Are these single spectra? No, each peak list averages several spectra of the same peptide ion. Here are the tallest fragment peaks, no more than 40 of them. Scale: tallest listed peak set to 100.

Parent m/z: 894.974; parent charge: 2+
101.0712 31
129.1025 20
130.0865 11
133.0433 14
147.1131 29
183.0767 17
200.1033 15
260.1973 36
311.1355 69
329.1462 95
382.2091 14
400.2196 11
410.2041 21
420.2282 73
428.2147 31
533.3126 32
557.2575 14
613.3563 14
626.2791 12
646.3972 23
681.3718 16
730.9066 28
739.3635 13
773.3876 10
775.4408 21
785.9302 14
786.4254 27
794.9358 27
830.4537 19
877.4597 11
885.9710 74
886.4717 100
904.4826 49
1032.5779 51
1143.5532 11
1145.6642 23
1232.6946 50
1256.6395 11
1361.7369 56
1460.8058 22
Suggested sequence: EAQVESLKEELLC(+57.02)LK
ID confidence: very strong, 99%
PTMs: carbamidomethylation on C13 | Intensity explained: 96% | Cleavages seen: 14 of 14
Fragment ions:
101.0712,Imm-Q
129.1025,y1-H2O
130.0865,y1-NH3
133.0433,Imm-C(cam)
147.1131,y1
183.0767,b2-H2O
200.1033,internal-AQ
260.1973,y2
311.1355,b3-H2O
329.1462,b3
400.2196,a4
410.2041,b4-H2O
420.2282,y3
428.2147,b4
533.3126,y4
557.2575,b5
626.2791,b6-H2O
646.3972,y5
681.3718,y11^2
730.9066,y12^2
739.3635,b7-H2O
775.4408,y6
785.9302,y13-H2O^2
786.4254,y13-NH3^2
794.9358,y13^2
830.4537,y14^2
885.9710,prec-H2O^2
886.4717,prec-H2O^2 M+1
904.4826,y7
1032.5779,y8
1143.5532,b10
1145.6642,y9
1232.6946,y10
1256.6395,b11
1361.7369,y11
1460.8058,y12

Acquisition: The origin of the sample is Homo sapiens. The peptide ions were fragmented by HCD.